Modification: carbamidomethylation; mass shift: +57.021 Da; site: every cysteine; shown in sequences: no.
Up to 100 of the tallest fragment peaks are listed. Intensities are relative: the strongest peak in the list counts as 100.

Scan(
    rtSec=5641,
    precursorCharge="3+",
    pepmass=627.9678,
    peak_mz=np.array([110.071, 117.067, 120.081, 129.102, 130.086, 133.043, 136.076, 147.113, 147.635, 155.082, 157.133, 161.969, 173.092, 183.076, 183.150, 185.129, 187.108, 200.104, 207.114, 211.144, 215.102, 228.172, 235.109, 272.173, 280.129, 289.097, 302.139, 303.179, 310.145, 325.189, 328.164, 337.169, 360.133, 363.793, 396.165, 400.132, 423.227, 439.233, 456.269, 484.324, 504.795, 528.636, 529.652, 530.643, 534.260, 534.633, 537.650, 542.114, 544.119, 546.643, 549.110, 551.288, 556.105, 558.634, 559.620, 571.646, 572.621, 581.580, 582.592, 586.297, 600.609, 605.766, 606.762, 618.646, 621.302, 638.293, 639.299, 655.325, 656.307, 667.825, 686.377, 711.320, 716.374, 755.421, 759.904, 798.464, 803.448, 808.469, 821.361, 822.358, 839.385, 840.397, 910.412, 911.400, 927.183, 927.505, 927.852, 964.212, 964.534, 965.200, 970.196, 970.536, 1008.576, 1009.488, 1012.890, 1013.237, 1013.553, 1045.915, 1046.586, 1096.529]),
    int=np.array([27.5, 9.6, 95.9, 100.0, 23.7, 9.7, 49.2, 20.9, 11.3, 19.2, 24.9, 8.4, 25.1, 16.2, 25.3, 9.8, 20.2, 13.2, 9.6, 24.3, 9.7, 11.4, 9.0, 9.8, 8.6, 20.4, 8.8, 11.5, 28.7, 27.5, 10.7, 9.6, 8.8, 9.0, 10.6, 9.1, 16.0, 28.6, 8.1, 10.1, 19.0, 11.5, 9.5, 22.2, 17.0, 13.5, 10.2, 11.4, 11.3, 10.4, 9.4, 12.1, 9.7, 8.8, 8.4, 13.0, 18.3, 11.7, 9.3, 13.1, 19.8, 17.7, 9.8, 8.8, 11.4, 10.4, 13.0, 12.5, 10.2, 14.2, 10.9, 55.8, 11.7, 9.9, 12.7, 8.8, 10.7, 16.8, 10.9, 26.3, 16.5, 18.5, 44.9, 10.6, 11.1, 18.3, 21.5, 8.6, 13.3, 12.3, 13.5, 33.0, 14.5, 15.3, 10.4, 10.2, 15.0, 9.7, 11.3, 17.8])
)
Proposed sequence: EAPLNNFSVAQCQLM[+31.9898]K [probable, 90%]
Modifications: dioxidation on M15 | Calculated mass: 1880.8761 Da | Precursor mass error: +2.9 ppm | Intensity explained: 39% | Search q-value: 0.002 | Organism: Homo sapiens | Precursor neutral mass: 1880.882 Da
Peak labels: 129.102 [y1-H2O] | 120.081 [imm(F)] | 711.320 [y5] | 910.412 [y7] | 310.145 [y2] | 439.233 [int PLNN] | 325.189 [int PLN] | 822.358 [y6-NH3] | 173.092 [a2] | 130.086 [y1-NH3] | 147.113 [y1] | 1096.529 [y9] | 534.260 [y4-NH3] | 839.385 [y6] | 183.076 [b2-H2O] | 423.227 [y3] | 1009.488 [y8] | 586.297 [int PLNNF] | 639.299 [b6] | 551.288 [y4] | 621.302 [b6-H2O] | 133.043 [imm(C(cam))] | 360.133 [int AQC] | 280.129 [b3-H2O]

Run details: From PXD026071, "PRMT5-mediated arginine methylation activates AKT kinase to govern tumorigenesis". The analysed material came from Homo sapiens. The peptides come from proteins digested with trypsin. Peptides were fragmented with HCD and the spectra were recorded on Orbitrap Fusion Lumos.